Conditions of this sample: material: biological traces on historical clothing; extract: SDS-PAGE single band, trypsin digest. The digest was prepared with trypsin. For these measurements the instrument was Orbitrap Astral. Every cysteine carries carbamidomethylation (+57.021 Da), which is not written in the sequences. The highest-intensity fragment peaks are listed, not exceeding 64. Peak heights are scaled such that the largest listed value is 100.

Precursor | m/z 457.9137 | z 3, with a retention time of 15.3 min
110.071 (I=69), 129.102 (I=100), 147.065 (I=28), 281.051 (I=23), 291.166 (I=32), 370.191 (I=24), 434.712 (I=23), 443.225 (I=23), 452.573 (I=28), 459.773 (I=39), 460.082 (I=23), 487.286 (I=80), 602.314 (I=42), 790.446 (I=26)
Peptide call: KVEIYHDPVSGK, probability 90%
Modifications: none
Chemical formula: C62H98N16O19
Precursor mass error: -0.1 ppm
Cleavages seen: 4 of 11
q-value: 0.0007
Neutral mass: 1370.719 Da
Residues the ladder does not order: K1-Y5, P8-V9, S10-K12
Fragment annotation:
* 129.102 = y1-H2O
* 487.286 = y5
* 110.071 = imm. H
* 602.314 = y6
* 291.166 = y3
* 370.191 = y7^2
* 434.712 = b7-NH3^2
* 443.225 = b7^2